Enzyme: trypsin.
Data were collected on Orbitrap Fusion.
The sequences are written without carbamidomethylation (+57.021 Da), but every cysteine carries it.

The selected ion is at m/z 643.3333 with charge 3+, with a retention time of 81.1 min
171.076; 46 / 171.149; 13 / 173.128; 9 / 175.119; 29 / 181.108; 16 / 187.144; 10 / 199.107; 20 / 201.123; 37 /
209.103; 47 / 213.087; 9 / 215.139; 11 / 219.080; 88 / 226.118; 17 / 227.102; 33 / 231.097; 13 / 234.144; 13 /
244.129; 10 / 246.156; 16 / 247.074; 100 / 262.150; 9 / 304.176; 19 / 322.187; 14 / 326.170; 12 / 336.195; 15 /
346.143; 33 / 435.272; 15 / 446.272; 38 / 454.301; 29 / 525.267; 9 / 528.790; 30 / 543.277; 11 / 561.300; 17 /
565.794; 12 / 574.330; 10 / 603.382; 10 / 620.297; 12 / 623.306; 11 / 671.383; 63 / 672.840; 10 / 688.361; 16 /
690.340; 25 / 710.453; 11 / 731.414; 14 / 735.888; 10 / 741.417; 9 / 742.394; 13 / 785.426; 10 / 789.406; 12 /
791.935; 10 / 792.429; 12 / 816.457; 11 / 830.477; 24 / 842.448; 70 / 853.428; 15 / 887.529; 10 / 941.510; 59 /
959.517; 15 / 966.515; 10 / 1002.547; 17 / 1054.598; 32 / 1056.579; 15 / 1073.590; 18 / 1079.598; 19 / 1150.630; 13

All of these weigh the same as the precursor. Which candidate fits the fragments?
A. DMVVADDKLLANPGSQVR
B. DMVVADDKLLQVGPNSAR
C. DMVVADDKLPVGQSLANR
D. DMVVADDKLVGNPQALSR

DMVVADDKLVGNPQALSR, choice D.

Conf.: near certain, 99%
Ion assignments:
175.119	y_1 +R
262.150	y_2 +S
446.272	y_4 +AL
574.330	y_5 +Q
671.383	y_6 +P
336.195	y_6^2
785.426	y_7 +N
842.448	y_8 +G
941.510	y_9 +V
1054.598	y_10 +L
742.394	y_14^2
791.935	y_15^2 +V
247.074	b_2 +DM
346.143	b_3 +V
219.080	a_2
173.128	int LS-28
201.123	int LS
226.118	int PQ
244.129	int DK